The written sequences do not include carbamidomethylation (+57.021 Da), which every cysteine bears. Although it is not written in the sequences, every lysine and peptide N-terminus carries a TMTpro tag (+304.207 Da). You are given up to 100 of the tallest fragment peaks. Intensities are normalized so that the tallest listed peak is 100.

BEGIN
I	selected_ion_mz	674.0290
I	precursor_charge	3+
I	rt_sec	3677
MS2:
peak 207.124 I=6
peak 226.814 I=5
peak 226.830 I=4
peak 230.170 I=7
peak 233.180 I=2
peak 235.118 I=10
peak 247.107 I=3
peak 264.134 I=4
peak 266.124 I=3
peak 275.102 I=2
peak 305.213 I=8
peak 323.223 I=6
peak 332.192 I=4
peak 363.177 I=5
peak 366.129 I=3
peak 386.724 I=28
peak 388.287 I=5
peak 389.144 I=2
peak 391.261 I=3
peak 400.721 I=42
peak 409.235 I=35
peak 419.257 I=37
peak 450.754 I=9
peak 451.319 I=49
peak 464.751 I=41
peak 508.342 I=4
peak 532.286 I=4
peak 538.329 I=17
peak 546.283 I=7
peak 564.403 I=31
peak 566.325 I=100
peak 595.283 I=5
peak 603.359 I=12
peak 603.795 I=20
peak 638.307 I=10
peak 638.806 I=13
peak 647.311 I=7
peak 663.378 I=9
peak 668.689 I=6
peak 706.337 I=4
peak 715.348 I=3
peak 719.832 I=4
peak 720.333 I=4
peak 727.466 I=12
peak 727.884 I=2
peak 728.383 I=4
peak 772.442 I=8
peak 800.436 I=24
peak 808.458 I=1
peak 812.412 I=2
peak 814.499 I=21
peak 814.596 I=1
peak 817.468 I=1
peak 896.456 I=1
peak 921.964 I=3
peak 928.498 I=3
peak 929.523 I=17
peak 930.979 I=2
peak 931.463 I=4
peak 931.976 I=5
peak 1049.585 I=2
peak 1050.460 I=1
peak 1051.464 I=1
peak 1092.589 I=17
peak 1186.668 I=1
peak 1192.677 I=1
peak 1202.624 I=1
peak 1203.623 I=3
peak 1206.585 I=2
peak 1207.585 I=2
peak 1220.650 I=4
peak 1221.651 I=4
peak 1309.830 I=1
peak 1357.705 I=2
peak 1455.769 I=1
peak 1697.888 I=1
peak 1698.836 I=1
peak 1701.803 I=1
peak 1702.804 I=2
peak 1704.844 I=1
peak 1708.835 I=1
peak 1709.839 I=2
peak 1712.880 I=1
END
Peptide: NFPHQYDSYLK
Probability correct: 99%
Also possible: -
Chemical formula: C82[13C]14H140N18[15N]4O25
Monoisotopic mass: 2019.0711 Da
Explained intensity: 74%
Bond coverage: 10 of 10
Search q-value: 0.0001
Protein match: nitrite reductase (cytochrome; ammonia-forming) (nrfA, Q6MJF3)
Location: 58-68
Organism: Bdellovibrio bacteriovorus
Residues the ladder does not order: none
Fragment assignments: {"451.319": "y1", "564.403": "y2", "727.466": "y3", "814.499": "y4", "929.523": "y5", "1092.589": "y6", "1220.650": "y7", "1357.705": "y8", "727.884": "y9²⁺", "419.257": "b1", "566.325": "b2", "663.378": "b3", "800.436": "b4", "400.721": "b4²⁺", "928.498": "b5", "464.751": "b5²⁺", "546.283": "b6²⁺", "1206.585": "b7", "603.795": "b7²⁺", "647.311": "b8²⁺", "1203.623": "y7-NH3", "595.283": "b7-NH3²⁺", "638.307": "b8-H2O²⁺", "719.832": "b9-H2O²⁺", "720.333": "b9-NH3²⁺", "391.261": "a1", "538.329": "a2", "772.442": "a4", "207.124": "PH-CO internal", "235.118": "PH internal", "266.124": "HQ internal", "363.177": "PHQ internal", "366.129": "YDS internal", "305.213": "intact tag", "638.806": "b8-H2O²⁺ iso1", "1207.585": "b7 iso1", "1221.651": "y7 iso1"}

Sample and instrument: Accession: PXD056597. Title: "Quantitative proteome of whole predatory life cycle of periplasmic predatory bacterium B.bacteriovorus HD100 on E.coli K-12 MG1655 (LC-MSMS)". The sample was obtained from Bdellovibrio bacteriovorus HD100. Sample conditions: strain: HD100 and K-12 MG1655; material: cell pellet; genotype: wild type; medium: Ca/HEPES buffer. Digestion was done with trypsin. Instrument | Orbitrap Fusion Lumos.